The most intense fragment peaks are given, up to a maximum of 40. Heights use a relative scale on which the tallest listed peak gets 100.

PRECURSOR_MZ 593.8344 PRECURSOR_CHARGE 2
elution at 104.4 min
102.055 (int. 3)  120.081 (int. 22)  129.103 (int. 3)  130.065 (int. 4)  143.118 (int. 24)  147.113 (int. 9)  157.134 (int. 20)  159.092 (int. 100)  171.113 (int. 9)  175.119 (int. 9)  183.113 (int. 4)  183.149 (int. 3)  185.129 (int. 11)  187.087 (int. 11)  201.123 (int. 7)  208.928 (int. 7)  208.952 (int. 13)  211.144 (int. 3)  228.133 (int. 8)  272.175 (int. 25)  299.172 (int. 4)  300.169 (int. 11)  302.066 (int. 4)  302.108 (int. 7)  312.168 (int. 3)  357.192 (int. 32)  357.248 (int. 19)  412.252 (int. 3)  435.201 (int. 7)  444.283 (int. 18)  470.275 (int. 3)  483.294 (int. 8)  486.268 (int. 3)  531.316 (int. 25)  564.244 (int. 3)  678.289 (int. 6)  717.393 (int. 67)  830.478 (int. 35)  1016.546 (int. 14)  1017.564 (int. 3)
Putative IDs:
- GLWLWSSPIK, 99%
Modified residues: none
Chemical formula: C59H87N13O13
Precursor error: -0.3 ppm
Share of listed intensity explained: 70%
Order taken from the database: G1-L2, P8-I9
Fragment annotation:
102.055 (int. 3)[unknown]  120.081 (int. 22)[unknown]  129.103 (int. 3)[y1-H2O]  130.065 (int. 4)[unknown]  143.118 (int. 24)[a2]  147.113 (int. 9)[y1]  157.134 (int. 20)[unknown]  159.092 (int. 100)[immonium W]  171.113 (int. 9)[b2]  175.119 (int. 9)[unknown]  183.113 (int. 4)[unknown]  183.149 (int. 3)[internal-PI-CO]  185.129 (int. 11)[unknown]  187.087 (int. 11)[unknown]  201.123 (int. 7)[unknown]  208.928 (int. 7)[unknown]  208.952 (int. 13)[unknown]  211.144 (int. 3)[internal-PI]  228.133 (int. 8)[unknown]  272.175 (int. 25)[internal-LW-CO]  299.172 (int. 4)[unknown]  300.169 (int. 11)[internal-LW]  302.066 (int. 4)[unknown]  302.108 (int. 7)[unknown]  312.168 (int. 3)[unknown]  357.192 (int. 32)[b3]  357.248 (int. 19)[y3]  412.252 (int. 3)[unknown]  435.201 (int. 7)[unknown]  444.283 (int. 18)[y4]  470.275 (int. 3)[b4]  483.294 (int. 8)[unknown]  486.268 (int. 3)[unknown]  531.316 (int. 25)[y5]  564.244 (int. 3)[unknown]  678.289 (int. 6)[unknown]  717.393 (int. 67)[y6]  830.478 (int. 35)[y7]  1016.546 (int. 14)[y8]  1017.564 (int. 3)[unknown]

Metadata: Sample origin: Arabidopsis thaliana. Recorded for this sample: strain: Columbia-0; genotype: wild type. Digestion enzyme: trypsin. Measured on Q Exactive HF (HCD).